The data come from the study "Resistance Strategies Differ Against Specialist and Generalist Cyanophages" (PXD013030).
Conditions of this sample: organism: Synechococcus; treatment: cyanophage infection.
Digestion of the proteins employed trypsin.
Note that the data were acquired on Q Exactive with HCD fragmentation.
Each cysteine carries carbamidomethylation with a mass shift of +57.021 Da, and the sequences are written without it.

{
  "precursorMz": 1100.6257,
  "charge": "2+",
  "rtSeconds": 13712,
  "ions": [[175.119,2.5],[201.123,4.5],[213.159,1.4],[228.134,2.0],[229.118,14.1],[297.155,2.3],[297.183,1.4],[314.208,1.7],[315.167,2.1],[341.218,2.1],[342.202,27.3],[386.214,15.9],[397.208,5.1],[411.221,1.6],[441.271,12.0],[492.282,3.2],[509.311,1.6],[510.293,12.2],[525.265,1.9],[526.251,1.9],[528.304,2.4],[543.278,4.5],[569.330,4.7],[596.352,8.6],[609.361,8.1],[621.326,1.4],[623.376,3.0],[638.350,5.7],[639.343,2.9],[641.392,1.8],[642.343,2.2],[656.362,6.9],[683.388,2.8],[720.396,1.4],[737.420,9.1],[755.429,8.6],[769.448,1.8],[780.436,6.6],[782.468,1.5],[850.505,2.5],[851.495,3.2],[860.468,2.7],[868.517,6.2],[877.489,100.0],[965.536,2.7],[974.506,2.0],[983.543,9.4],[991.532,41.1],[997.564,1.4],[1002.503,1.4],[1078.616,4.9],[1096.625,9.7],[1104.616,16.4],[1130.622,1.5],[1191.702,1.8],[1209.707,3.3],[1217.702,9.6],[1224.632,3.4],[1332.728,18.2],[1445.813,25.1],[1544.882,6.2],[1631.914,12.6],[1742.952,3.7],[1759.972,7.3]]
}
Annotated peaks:
y1	175.119
y3	386.214
y5	596.352
y6	683.388
y7	780.436
y8	877.489
y9	991.532
y10	1104.616
y11	1217.702
y12	1332.728
y13	1445.813
y14	1544.882
y15	1631.914
y16	1759.972
b2	229.118
b3	342.202
b4	441.271
b5	569.330
b6	656.362
b7	755.429
b8	868.517
b9	983.543
b10	1096.625
b11	1209.707
y8-NH3	860.468
y9-NH3	974.506
y16-NH3	1742.952
b6-H2O	638.350
b7-H2O	737.420
b8-H2O	850.505
b8-NH3	851.495
b9-H2O	965.536
b10-H2O	1078.616
b11-H2O	1191.702
a2	201.123
a3	314.208
int. LV	213.159
int. VQ	228.134
int. VQS-H2O	297.155
int. VQS	315.167
int. LVQ	341.218
int. PPSPL	492.282
Hits:
1. DLLVQSVLDLINPPSPLPNR 0.99
Modified residues: none
Precursor mass error: +4.8 ppm
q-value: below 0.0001
Residues whose order the peaks leave open: D1-L2, P16-L17, P18-N19